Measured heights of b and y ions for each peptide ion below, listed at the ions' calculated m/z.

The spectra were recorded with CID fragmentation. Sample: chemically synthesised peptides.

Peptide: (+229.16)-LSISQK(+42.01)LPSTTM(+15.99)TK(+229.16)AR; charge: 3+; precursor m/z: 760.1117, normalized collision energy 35
m/z=464.7869 h=100 id=b6^2
m/z=619.3422 h=100 id=y9^2
m/z=1041.6505 h=83 id=b7
m/z=928.5665 h=81 id=b6
m/z=1237.6772 h=73 id=y9
m/z=968.5404 h=69 id=y15^2
m/z=868.4824 h=45 id=y13^2
m/z=543.3704 h=37 id=b3
m/z=343.2543 h=28 id=b1
m/z=430.2863 h=27 id=b2
m/z=1052.6080 h=24 id=b15^2
m/z=675.8843 h=23 id=y10^2
m/z=1053.5924 h=20 id=y7
m/z=521.3289 h=17 id=b7^2
m/z=630.4024 h=17 id=b4
m/z=925.0244 h=16 id=y14^2
m/z=1017.0895 h=15 id=b14^2
m/z=714.4190 h=12 id=b11^2
m/z=787.9367 h=10 id=b12^2
m/z=952.5447 h=10 id=y6
m/z=838.4605 h=9 id=b13^2
m/z=302.2106 h=8 id=y3^2
m/z=704.4617 h=8 id=y4
m/z=352.7345 h=7 id=y4^2
m/z=613.3713 h=7 id=b9^2
m/z=851.4970 h=7 id=y5
m/z=1140.6244 h=7 id=y8
m/z=603.4139 h=6 id=y3
m/z=824.9663 h=6 id=y12^2
m/z=527.2999 h=5 id=y7^2
m/z=569.8553 h=5 id=b8^2
m/z=663.8951 h=5 id=b10^2
m/z=1350.7612 h=5 id=y10
m/z=570.8159 h=4 id=y8^2
m/z=246.1561 h=2 id=y2
m/z=426.2522 h=2 id=y5^2
m/z=476.7760 h=2 id=y6^2
m/z=1138.7034 h=2 id=b8
m/z=1225.7354 h=2 id=b9

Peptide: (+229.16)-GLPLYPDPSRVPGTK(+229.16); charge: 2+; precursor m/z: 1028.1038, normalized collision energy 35
m/z=1070.6520 h=100 id=y8
m/z=985.5556 h=68 id=b7
m/z=773.4759 h=17 id=b5
m/z=1282.7317 h=14 id=y10
m/z=828.4695 h=12 id=y13^2
m/z=400.2757 h=11 id=b2
m/z=535.8296 h=10 id=y8^2
m/z=610.4125 h=10 id=b4
m/z=631.3976 h=10 id=y4
m/z=1655.9318 h=10 id=y13
m/z=1424.8099 h=4 id=b11
m/z=376.2757 h=3 id=y1
m/z=730.4661 h=3 id=y5
m/z=1445.7950 h=3 id=y11
m/z=885.0116 h=2 id=y14^2
m/z=1325.7415 h=2 id=b10
m/z=497.3285 h=1 id=b3
m/z=663.3744 h=1 id=b10^2
m/z=712.9086 h=1 id=b11^2
m/z=723.4011 h=1 id=y11^2
m/z=886.5671 h=1 id=y6

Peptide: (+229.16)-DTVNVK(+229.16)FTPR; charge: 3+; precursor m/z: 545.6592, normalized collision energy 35
m/z=558.3448 h=100 id=b6^2
m/z=682.4030 h=60 id=b8^2
m/z=631.8791 h=49 id=b7^2
m/z=645.8902 h=45 id=y9^2
m/z=730.9293 h=34 id=b9^2
m/z=345.1971 h=28 id=b1
m/z=659.3562 h=21 id=b4
m/z=446.2448 h=17 id=b2
m/z=272.1717 h=13 id=y2
m/z=520.2878 h=13 id=y4
m/z=488.8107 h=11 id=y6^2
m/z=439.2765 h=9 id=y5^2
m/z=595.3664 h=9 id=y8^2
m/z=175.1190 h=6 id=y1
m/z=373.2194 h=6 id=y3
m/z=758.4246 h=6 id=b5
m/z=877.5457 h=2 id=y5
m/z=1090.6571 h=2 id=y7

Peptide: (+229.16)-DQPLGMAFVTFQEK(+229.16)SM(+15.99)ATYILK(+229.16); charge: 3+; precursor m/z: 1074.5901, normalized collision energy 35
m/z=1026.0554 h=100 id=b14^2
m/z=1423.7473 h=75 id=b21^2
m/z=345.1971 h=50 id=b1
m/z=376.2757 h=50 id=y1
m/z=473.2557 h=50 id=b2
m/z=1270.1888 h=50 id=y18^2
m/z=489.3598 h=25 id=y2
m/z=765.5072 h=25 id=y4
m/z=866.5549 h=25 id=y5
m/z=871.4545 h=25 id=b6
m/z=937.5920 h=25 id=y6
m/z=942.4916 h=25 id=b7
m/z=1017.5709 h=25 id=y13^2
m/z=1089.5601 h=25 id=b8
m/z=1140.6393 h=25 id=y15^2
m/z=1176.1578 h=25 id=y16^2
m/z=1178.6077 h=25 id=b17^2
m/z=1367.2052 h=25 id=b20^2
m/z=1375.2573 h=25 id=y20^2

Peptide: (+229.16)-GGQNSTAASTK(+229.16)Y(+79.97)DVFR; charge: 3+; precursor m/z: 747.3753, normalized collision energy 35
m/z=910.4351 h=100 id=b13^2
m/z=421.2558 h=47 id=y3
m/z=1033.5034 h=42 id=b15^2
m/z=731.4067 h=26 id=b11^2
m/z=959.9692 h=18 id=b14^2
m/z=698.3472 h=17 id=y9^2
m/z=662.8286 h=15 id=y8^2
m/z=916.4686 h=14 id=b8
m/z=1003.5006 h=14 id=b9
m/z=845.4315 h=13 id=b7
m/z=733.8657 h=10 id=y10^2
m/z=586.3146 h=9 id=b4
m/z=619.3126 h=8 id=y7^2
m/z=852.9216 h=8 id=b12^2
m/z=673.3467 h=7 id=b5
m/z=472.2717 h=6 id=b3
m/z=774.3943 h=6 id=b6
m/z=322.1874 h=5 id=y2
m/z=784.3896 h=5 id=y11^2
m/z=827.9056 h=5 id=y12^2
m/z=779.3124 h=4 id=y5
m/z=948.9564 h=4 id=y14^2
m/z=977.4671 h=4 id=y15^2
m/z=536.2827 h=3 id=y4
m/z=884.9271 h=3 id=y13^2
m/z=287.1917 h=2 id=b1
m/z=344.2131 h=2 id=b2
m/z=568.7888 h=2 id=y6^2
m/z=1237.6179 h=2 id=y7
m/z=1324.6500 h=2 id=y8
m/z=1104.5483 h=1 id=b10
m/z=1136.5703 h=1 id=y6
m/z=1395.6871 h=1 id=y9

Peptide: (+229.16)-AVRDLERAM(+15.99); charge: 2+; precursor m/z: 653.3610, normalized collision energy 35
m/z=635.3181 h=100 id=y5
m/z=535.3194 h=50 id=b7^2
m/z=570.8380 h=50 id=b8^2
m/z=671.4038 h=50 id=b4
m/z=556.3768 h=33 id=b3
m/z=913.5305 h=33 id=b6

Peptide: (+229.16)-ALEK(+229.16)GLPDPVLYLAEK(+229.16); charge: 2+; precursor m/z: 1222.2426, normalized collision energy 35
m/z=1282.7771 h=100 id=b8
m/z=1161.7081 h=97 id=y8
m/z=1373.7878 h=40 id=y10
m/z=1070.6974 h=37 id=b6
m/z=1072.1426 h=14 id=y15^2
m/z=900.5919 h=12 id=b4
m/z=957.6133 h=12 id=b5
m/z=1543.8933 h=12 id=y12
m/z=951.0792 h=11 id=y13^2
m/z=965.5869 h=9 id=y6
m/z=1034.6084 h=9 id=b15^2
m/z=1167.7501 h=9 id=b7
m/z=852.5028 h=8 id=y5
m/z=576.3555 h=7 id=y3
m/z=1478.8983 h=7 id=b10
m/z=505.3183 h=6 id=y2
m/z=689.4395 h=6 id=y4
m/z=796.4948 h=6 id=b11^2
m/z=1591.9823 h=6 id=b11
m/z=376.2757 h=5 id=y1
m/z=641.8922 h=5 id=b8^2
m/z=878.0265 h=5 id=b12^2
m/z=1486.8718 h=5 id=y11
m/z=1755.0457 h=5 id=b12
m/z=1868.1298 h=5 id=b13
m/z=1901.1512 h=4 id=y13
m/z=1939.1669 h=4 id=b14
m/z=543.3340 h=3 id=b3
m/z=739.9528 h=3 id=b10^2
m/z=690.4186 h=2 id=b9^2
m/z=934.5685 h=2 id=b13^2
m/z=1015.6005 h=2 id=y14^2
m/z=1276.7350 h=2 id=y9
m/z=414.2914 h=1 id=b2
m/z=970.0871 h=1 id=b14^2
m/z=1064.6553 h=1 id=y7

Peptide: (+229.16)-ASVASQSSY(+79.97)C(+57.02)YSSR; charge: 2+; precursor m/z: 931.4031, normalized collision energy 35
m/z=558.3448 h=100 id=b4
m/z=1304.4613 h=97 id=y10
m/z=1089.3707 h=93 id=y8
m/z=1375.4984 h=91 id=y11
m/z=487.3078 h=88 id=b3
m/z=773.4355 h=83 id=b6
m/z=388.2393 h=64 id=b2
m/z=860.4675 h=51 id=b7
m/z=1561.5989 h=49 id=y13
m/z=1002.3387 h=40 id=y7
m/z=645.3769 h=36 id=b5
m/z=672.2770 h=34 id=y5
m/z=301.2073 h=33 id=b1
m/z=915.3066 h=23 id=y6
m/z=1474.5669 h=21 id=y12
m/z=1513.6232 h=17 id=b11
m/z=512.2463 h=15 id=y4
m/z=1190.5292 h=15 id=b9
m/z=1350.5598 h=14 id=b10
m/z=1687.6873 h=13 id=b13
m/z=349.1830 h=12 id=y3
m/z=947.4995 h=12 id=b8
m/z=1600.6552 h=4 id=b12
m/z=781.3031 h=3 id=y13^2
m/z=262.1510 h=2 id=y2
m/z=545.1890 h=2 id=y8^2
m/z=609.2183 h=2 id=y9^2
m/z=652.7343 h=2 id=y10^2
m/z=688.2529 h=2 id=y11^2
m/z=737.7870 h=2 id=y12^2
m/z=1217.4293 h=2 id=y9

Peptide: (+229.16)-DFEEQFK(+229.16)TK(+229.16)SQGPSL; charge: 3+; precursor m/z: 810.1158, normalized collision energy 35
m/z=1042.5751 h=100 id=y14^2
m/z=742.3953 h=93 id=b8^2
m/z=345.1971 h=77 id=b1
m/z=691.8715 h=73 id=b7^2
m/z=904.5195 h=63 id=y12^2
m/z=750.3508 h=60 id=b4
m/z=921.0242 h=53 id=b9^2
m/z=1028.5696 h=53 id=b11^2
m/z=621.3082 h=47 id=b3
m/z=839.9982 h=47 id=y11^2
m/z=702.4348 h=43 id=y9^2
m/z=1046.6044 h=43 id=y8
m/z=775.9689 h=37 id=y10^2
m/z=878.4093 h=33 id=b5
m/z=964.5403 h=33 id=b10^2
m/z=945.5566 h=30 id=y7
m/z=1057.0803 h=27 id=b12^2
m/z=588.2988 h=20 id=y6
m/z=1025.4778 h=20 id=b6
m/z=969.0408 h=17 id=y13^2
m/z=492.2656 h=13 id=b2
m/z=316.1867 h=10 id=y3
m/z=1105.6067 h=10 id=b13^2
m/z=373.2082 h=7 id=y4
m/z=473.2820 h=7 id=y7^2
m/z=501.2667 h=7 id=y5
m/z=1149.1227 h=3 id=b14^2
m/z=1382.7356 h=3 id=b7
m/z=1403.8622 h=3 id=y9
m/z=1483.7833 h=3 id=b8

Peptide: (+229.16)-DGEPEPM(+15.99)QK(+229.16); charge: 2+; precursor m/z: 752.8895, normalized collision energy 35
m/z=531.2612 h=100 id=b3
m/z=974.5178 h=67 id=y6
m/z=345.1971 h=33 id=b1
m/z=1160.5819 h=33 id=y8
m/z=757.3566 h=11 id=b5

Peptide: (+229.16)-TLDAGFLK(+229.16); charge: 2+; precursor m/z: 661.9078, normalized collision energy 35
m/z=764.4868 h=100 id=y5
m/z=559.3289 h=91 id=b3
m/z=693.4497 h=23 id=y4
m/z=376.2757 h=20 id=y1
m/z=879.5137 h=19 id=y6
m/z=992.5978 h=16 id=y7
m/z=834.4559 h=15 id=b6
m/z=630.3660 h=13 id=b4
m/z=947.5400 h=12 id=b7
m/z=331.2179 h=10 id=b1
m/z=444.3019 h=7 id=b2
m/z=489.3598 h=7 id=y2
m/z=636.4282 h=6 id=y3
m/z=687.3875 h=5 id=b5

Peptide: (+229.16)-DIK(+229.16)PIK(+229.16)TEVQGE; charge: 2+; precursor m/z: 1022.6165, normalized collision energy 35
m/z=850.5215 h=100 id=y11^2
m/z=807.0157 h=63 id=b8^2
m/z=920.5792 h=56 id=b10^2
m/z=1229.6938 h=43 id=y9
m/z=856.5499 h=41 id=b9^2
m/z=815.5391 h=33 id=b3
m/z=949.0899 h=24 id=b11^2
m/z=691.9706 h=18 id=b6^2
m/z=742.4944 h=6 id=b7^2
m/z=345.1971 h=5 id=b1
m/z=793.9796 h=5 id=y10^2
m/z=1025.6759 h=5 id=b5
m/z=1586.9518 h=5 id=y10
m/z=1700.0359 h=4 id=y11
m/z=458.2812 h=3 id=b2
m/z=1382.9338 h=3 id=b6
m/z=912.5919 h=2 id=b4

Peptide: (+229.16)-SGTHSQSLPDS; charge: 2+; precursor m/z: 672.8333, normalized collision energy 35
m/z=1027.5370 h=100 id=b8
m/z=318.1296 h=45 id=y3
m/z=620.3120 h=32 id=b10^2
m/z=1028.4644 h=32 id=y10
m/z=514.7358 h=17 id=y10^2
m/z=457.7301 h=10 id=b7^2
m/z=827.4209 h=10 id=b6
m/z=414.2141 h=7 id=b6^2
m/z=612.3303 h=7 id=b4
m/z=646.3043 h=7 id=y6
m/z=914.4529 h=7 id=b7
m/z=431.2137 h=6 id=y4
m/z=562.7985 h=5 id=b9^2
m/z=475.2714 h=3 id=b3
m/z=699.3623 h=3 id=b5
m/z=350.1848 h=2 id=b5^2
m/z=518.2457 h=2 id=y5
m/z=733.3363 h=2 id=y7
m/z=221.0768 h=1 id=y2
m/z=486.2251 h=1 id=y9^2
m/z=870.3952 h=1 id=y8
m/z=971.4429 h=1 id=y9

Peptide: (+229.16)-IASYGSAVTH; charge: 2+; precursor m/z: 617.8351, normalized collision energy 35
m/z=978.5458 h=100 id=b8
m/z=1079.5934 h=91 id=b9
m/z=879.4774 h=45 id=b7
m/z=257.1244 h=29 id=y2
m/z=808.4402 h=12 id=b6
m/z=571.2834 h=11 id=y6
m/z=343.2543 h=9 id=b1
m/z=892.4159 h=7 id=y9
m/z=414.2914 h=6 id=b2
m/z=664.3867 h=6 id=b4
m/z=721.4082 h=6 id=b5
m/z=257.6346 h=5 id=y5^2
m/z=356.1928 h=5 id=y3
m/z=501.3234 h=5 id=b3
m/z=821.3788 h=5 id=y8
m/z=514.2620 h=3 id=y5
m/z=734.3468 h=3 id=y7
m/z=427.2299 h=2 id=y4
m/z=446.7116 h=1 id=y9^2